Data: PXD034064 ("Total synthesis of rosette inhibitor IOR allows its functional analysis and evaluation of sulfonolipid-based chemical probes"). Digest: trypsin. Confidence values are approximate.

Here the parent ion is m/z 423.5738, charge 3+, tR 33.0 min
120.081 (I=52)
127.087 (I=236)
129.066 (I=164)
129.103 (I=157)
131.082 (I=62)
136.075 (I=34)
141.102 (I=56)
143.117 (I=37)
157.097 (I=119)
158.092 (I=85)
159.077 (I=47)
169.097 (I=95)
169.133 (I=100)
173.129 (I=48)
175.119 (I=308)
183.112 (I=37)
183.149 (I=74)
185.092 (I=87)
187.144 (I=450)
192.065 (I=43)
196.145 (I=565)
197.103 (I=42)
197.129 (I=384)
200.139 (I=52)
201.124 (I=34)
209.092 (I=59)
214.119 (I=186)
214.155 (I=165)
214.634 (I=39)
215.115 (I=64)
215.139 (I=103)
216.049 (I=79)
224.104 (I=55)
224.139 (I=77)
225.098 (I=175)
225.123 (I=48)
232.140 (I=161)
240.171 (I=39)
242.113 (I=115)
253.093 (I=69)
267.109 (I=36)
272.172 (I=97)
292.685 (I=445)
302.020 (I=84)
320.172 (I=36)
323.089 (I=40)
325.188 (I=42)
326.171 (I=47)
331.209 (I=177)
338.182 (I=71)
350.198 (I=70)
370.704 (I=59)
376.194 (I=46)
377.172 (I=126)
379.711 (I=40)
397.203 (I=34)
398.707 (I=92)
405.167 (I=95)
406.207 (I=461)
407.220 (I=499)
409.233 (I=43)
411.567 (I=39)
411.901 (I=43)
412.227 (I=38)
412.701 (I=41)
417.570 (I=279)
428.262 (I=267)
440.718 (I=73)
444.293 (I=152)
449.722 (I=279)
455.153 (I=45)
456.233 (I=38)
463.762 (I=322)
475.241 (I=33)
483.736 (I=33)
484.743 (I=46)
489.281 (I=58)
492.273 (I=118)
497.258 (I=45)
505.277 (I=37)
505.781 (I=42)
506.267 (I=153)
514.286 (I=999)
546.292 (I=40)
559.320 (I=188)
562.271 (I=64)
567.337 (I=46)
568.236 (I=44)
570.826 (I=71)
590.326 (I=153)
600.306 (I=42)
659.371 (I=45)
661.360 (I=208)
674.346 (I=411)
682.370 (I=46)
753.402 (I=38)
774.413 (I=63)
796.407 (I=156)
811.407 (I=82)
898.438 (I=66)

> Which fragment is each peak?
175.119 (y1), 232.140 (y2), 331.209 (y3), 428.262 (y4), 214.634 (y4^2+), 292.685 (y5^2+), 350.198 (y6^2+), 407.220 (y7^2+), 463.762 (y8^2+), 514.286 (y9^2+), 570.826 (y10^2+), 158.092 (y1-NH3), 215.115 (y2-NH3), 567.337 (y5-NH3), 682.370 (y6-NH3), 796.407 (y7-NH3), 398.707 (y7-NH3^2+), 505.277 (y9-H2O^2+), 224.139 (b2-H2O), 225.123 (b2-NH3), 325.188 (b3-H2O), 326.171 (b3-NH3), 412.227 (b7-H2O^2+), 214.155 (a2), 417.570 (p-H2O^3+), 505.781 (y9-H2O^2+ iso1)

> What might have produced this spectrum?
1) QITINDRPVGR, 0.99

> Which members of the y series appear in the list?
y1, y2, y3, y4, y5, y6, y7, y8, y9 and y10.

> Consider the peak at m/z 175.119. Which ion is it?
The peak at m/z 175.119 is y1: the last residue (R), charge 1+.